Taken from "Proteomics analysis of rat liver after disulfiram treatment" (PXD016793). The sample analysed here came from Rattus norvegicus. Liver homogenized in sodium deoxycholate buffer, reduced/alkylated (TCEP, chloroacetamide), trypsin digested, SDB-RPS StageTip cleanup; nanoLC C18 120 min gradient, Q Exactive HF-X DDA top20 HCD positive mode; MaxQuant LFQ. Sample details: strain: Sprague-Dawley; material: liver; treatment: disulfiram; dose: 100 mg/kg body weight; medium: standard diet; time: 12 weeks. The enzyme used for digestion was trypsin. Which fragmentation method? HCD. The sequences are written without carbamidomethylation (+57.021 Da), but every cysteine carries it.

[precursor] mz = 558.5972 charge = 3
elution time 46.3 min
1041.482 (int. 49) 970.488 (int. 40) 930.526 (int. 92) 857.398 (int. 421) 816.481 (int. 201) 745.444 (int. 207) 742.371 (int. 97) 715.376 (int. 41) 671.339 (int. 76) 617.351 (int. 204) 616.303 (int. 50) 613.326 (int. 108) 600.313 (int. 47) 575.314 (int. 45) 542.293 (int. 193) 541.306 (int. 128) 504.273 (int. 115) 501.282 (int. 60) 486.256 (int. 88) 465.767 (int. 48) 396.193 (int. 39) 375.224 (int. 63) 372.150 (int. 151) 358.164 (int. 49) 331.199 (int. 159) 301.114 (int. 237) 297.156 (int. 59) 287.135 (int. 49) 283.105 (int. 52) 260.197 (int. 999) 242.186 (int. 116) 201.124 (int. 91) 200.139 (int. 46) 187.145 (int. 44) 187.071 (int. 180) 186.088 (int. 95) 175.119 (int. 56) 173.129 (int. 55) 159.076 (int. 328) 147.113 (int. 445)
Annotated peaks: 147.11 is y(1) | 504.27 is y(4) | 575.31 is y(5) | 396.19 is y(7)^2+ | 1041.48 is y(9) | 159.08 is b(2) | 287.14 is b(3)
Best match: TGQAAGFSYTDANKN(deam)K - likely; or TGQAAGFSYTDAN(deam)KNK - long shot
The fragments leave the site open.